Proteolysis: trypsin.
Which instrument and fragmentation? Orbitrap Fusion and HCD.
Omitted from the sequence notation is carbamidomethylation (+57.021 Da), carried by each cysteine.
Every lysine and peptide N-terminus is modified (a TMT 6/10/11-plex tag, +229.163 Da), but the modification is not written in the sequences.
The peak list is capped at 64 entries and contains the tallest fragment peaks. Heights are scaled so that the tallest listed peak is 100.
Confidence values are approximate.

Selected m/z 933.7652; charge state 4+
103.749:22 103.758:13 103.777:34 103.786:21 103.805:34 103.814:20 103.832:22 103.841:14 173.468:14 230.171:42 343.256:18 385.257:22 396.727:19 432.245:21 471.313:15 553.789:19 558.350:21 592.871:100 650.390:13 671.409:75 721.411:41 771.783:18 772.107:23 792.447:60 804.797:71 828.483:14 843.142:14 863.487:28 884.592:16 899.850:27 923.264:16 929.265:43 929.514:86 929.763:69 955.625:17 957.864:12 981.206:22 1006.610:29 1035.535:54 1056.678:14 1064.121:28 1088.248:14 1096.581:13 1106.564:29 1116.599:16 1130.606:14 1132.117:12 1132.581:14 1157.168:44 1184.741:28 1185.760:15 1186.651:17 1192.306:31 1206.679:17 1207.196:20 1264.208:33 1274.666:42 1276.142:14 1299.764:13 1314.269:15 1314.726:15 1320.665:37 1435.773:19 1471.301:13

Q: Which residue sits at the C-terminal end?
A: R, that is, arginine.

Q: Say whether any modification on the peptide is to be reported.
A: Yes, deamidation on N21.

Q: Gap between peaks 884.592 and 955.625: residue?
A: Taking the difference yields 71.033, in agreement with alanine (A), residue mass 71.037.

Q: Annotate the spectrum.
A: intact tag at 230.17 | b1 at 343.26 | y3 at 385.26 | b3 at 471.31 | b4 at 558.35 | y10++ at 592.87 | y11++ at 650.39 | y16+++ at 671.41 | b5 at 721.41 | y18+++ at 771.78 | b6 at 792.45 | y19+++ at 804.80 | y20+++ at 843.14 | b7 at 863.49 | y6 at 884.59 | y22+++ at 899.85 | precursor-H2O++++ at 929.27 | precursor-NH3++++ at 929.51 | precursor-NH3++++ iso1 at 929.76 | y7 at 955.63 | y16++ at 1006.61 | b9 at 1035.54 | y8 at 1056.68 | y17++ at 1064.12 | b17++ at 1096.58 | b10 at 1106.56 | b28+++ at 1116.60 | y30+++ at 1130.61 | y18++ at 1157.17 | y10 at 1184.74 | b30+++ at 1186.65 | y20++ at 1264.21 | b21++ at 1274.67 | y11 at 1299.76 | b12 at 1320.67

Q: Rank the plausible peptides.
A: LGASYAAGDAVDVWDKNAGLN(+0.98)GATAAAKPLR
Probability correct: 99%